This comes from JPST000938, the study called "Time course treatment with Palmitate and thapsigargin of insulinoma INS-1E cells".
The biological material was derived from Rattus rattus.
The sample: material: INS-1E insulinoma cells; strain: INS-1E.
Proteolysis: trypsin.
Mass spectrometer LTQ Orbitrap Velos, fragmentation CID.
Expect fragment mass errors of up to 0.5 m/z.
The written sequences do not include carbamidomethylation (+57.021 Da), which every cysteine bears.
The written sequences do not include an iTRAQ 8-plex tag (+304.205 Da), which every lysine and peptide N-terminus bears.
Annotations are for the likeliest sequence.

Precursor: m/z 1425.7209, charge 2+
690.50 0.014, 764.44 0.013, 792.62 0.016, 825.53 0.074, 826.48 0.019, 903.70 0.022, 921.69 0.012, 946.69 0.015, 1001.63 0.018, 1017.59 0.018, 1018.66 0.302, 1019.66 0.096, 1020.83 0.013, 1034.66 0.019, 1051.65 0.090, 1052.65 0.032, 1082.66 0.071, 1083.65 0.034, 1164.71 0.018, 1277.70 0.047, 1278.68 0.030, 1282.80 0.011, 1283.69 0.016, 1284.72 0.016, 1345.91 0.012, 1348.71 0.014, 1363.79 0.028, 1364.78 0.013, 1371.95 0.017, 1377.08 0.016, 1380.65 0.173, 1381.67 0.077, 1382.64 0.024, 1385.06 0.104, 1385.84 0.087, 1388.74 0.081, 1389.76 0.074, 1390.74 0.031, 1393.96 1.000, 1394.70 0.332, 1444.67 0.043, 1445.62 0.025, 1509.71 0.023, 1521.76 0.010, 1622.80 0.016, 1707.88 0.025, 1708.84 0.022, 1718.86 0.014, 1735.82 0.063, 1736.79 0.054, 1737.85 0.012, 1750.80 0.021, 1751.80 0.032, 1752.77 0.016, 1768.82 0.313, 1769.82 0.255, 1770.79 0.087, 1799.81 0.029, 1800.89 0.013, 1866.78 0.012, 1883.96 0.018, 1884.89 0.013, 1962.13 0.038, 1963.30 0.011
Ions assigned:
* 825.53 = y6+
* 1051.65 = y8+
* 1277.70 = y10+
* 1768.82 = y14+
* 1082.66 = b6+
* 1444.67 = b9+
* 1799.81 = b12+
* 1388.74 = y11-H2O+
* 1750.80 = y14-H2O+
* 1751.80 = y14-NH3+
* 826.48 = y6+ 13C
* 1052.65 = y8+ 13C
* 1083.65 = b6+ 13C
* 1278.68 = y10+ 13C
* 1445.62 = b9+ 13C
* 1752.77 = y14-NH3+ 13C
* 1769.82 = y14+ 13C
* 1800.89 = b12+ 13C
Proposed sequence: RVFIM(ox)DSCDELIPEYLNFIR (probable, 90%)
Modifications: oxidation on M5
Molecular formula: C121[13C]7H200N31[15N]O37S2
Theoretical neutral mass: 2849.4399 Da
Cleavages seen: 5 of 19
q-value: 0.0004
Protein: Heat shock protein HSP 90-beta (Hsp90ab1, P34058)
Residues: 359-378
Precursor neutral mass: 2849.427 Da
Order not shown by the fragments: R1-D6, S7-D9, P13-E14, Y15-R20